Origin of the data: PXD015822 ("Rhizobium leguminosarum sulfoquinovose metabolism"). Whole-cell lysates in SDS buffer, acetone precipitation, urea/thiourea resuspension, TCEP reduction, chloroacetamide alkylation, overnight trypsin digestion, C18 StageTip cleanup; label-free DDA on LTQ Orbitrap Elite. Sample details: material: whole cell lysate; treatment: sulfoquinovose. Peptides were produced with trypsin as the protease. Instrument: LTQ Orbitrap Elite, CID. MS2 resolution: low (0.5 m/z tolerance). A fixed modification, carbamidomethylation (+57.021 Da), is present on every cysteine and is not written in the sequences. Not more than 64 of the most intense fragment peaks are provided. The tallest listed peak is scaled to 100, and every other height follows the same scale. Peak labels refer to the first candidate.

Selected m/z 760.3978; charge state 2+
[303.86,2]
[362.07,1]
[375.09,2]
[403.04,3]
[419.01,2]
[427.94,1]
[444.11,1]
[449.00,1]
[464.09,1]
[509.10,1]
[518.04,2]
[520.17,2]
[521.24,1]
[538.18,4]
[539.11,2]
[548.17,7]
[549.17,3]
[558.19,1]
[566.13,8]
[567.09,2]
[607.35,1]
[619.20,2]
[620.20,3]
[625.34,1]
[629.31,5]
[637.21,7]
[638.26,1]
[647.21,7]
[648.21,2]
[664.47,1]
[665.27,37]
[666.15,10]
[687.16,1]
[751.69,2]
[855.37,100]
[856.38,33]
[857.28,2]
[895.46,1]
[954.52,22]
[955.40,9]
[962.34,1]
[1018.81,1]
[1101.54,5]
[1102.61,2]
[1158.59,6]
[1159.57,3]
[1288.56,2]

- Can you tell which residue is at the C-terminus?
  R = arginine.

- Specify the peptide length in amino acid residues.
  The peptide has 14 residues.

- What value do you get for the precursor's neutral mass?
  Neutral mass: 1518.781 Da; formula: (m/z − 1.00728) × 2.

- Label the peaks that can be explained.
  855.37,y8
954.52,y9 +V
1101.54,y10 +F
1158.59,y11 +G
629.31,y12(2+) +V
419.01,b4
566.13,b5 +F
665.27,b6 +V
1288.56,b12
548.17,b5-H2O
647.21,b6-H2O
538.18,a5
637.21,a6
567.09,b5 M+1
648.21,b6-H2O M+1
666.15,b6 M+1
856.38,y8 M+1
955.40,y9 M+1
1102.61,y10 M+1
1159.57,y11 M+1

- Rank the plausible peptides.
  1. FDVGFVPAENLVGR | firm

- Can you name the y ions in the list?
  y8, y9, y10, y11 and y12.